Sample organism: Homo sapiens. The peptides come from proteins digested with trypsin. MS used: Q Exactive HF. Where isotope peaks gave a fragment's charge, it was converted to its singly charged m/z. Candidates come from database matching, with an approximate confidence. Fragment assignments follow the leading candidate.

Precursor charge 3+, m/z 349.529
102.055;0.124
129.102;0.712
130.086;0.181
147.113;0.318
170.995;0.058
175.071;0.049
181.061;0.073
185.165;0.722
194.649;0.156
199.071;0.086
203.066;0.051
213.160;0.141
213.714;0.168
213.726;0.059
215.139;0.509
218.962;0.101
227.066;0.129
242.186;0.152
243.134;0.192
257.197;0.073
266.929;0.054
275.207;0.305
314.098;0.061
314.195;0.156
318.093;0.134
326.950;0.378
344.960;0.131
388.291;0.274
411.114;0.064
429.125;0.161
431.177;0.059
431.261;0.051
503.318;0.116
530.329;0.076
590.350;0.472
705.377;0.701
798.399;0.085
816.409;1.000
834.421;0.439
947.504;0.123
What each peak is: 102.055: Imm-E | 129.102: y1-H2O+ | 130.086: y1-NH3+ | 147.113: y1+ | 175.071: int. DS-CO | 185.165: a2+ | 194.649: y3++ | 203.066: int. DS | 213.160: b2+ | 215.139: int. LE-CO | 242.186: int. LK | 243.134: int. LE | 257.197: y2-H2O+ | 275.207: y2+ | 318.093: int. DSD | 388.291: y3+ | 431.177: int. DSDL | 503.318: y4+ | 590.350: y5+ | 705.377: y6+ | 816.409: y7-H2O+ | 834.421: y7+ | 947.504: y8+
Call: VLEDSDLKK - secure
Theoretical neutral mass: 1045.5655 Da
Cleavages seen: 8 of 8
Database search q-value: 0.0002
Residues the ladder does not order: none